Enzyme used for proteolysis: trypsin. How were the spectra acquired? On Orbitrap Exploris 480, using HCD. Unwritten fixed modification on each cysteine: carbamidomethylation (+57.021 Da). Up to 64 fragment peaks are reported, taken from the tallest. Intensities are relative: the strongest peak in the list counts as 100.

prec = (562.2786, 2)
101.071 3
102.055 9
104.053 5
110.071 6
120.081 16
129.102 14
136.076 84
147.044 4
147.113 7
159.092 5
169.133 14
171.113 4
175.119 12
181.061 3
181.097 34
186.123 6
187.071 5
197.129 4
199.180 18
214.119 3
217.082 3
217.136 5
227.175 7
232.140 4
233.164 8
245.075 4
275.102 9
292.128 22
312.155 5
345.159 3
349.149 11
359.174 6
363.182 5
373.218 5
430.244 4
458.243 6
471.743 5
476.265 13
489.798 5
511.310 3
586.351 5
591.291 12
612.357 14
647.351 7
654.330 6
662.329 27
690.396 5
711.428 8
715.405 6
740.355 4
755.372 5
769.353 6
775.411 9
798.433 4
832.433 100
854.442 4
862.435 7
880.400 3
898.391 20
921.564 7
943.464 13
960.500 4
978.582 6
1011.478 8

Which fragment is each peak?
175.119 y1 +R
232.140 y2 +G
363.182 y3 +M
476.265 y4 +I
591.291 y5 +D
662.329 y6 +A
775.411 y7 +L
832.433 y8 +G
960.500 y9 +Q
292.128 b2 +YQ
349.149 b3 +G
943.464 y9-NH3
471.743 y9-H2O++
275.102 b2-NH3
171.113 internal GL
187.071 internal AD
101.071 Q immonium
104.053 M immonium
136.076 Y immonium

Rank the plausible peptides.
* YQGLADIMGR (prob. 99%)
Looks chimeric with: IMNVIGEPVDEAGPLVTAHKR, 4+, precursor 562.30. Ions: b3 359.174, b4 458.243, y4 511.310, y5 612.357, y6 711.428, b8 854.442, y8 921.564, y9 978.582